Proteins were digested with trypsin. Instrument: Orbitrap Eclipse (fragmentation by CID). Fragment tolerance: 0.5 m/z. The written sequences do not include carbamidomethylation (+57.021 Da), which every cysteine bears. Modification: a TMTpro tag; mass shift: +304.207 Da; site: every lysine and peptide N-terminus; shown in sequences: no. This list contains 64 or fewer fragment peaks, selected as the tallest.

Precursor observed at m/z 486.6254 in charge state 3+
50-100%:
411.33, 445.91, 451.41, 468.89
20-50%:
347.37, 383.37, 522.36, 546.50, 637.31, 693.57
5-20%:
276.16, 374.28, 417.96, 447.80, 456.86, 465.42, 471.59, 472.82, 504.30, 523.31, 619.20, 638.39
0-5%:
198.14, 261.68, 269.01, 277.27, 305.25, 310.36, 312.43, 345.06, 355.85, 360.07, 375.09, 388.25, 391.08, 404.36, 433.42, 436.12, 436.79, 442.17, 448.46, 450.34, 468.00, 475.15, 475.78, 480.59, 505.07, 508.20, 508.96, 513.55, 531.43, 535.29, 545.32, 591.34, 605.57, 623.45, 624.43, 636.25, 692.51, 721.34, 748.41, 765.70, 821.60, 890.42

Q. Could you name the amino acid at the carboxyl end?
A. K = lysine.

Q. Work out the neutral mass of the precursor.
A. In daltons, 1456.854, from (m/z − 1.00728) × 3.

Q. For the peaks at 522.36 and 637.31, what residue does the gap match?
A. Between the peaks lies a gap of 114.95, matching serine (S) with formylation, for which the residue mass is 115.03.

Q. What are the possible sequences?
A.
  AGIFQS[Formyl]AK, probability 90%

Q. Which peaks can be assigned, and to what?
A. 451.41 (y1), 411.33 (b5^2+), 468.89 (b6^2+), 546.50 (b3), 637.31 (y3), 347.37 (b4^2+), 383.37 (y4^2+), 693.57 (b4), 522.36 (y2), 456.86 (y5^2+), 638.39 (y3 isotope), 523.31 (y2 isotope), 821.60 (b5)

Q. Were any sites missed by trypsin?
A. No site was missed.

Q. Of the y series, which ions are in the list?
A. y1, y2, y3, y4 and y5.

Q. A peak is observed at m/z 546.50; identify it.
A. mz=546.50; ion=b3; description=the first 3 residues (AGI), charge 1+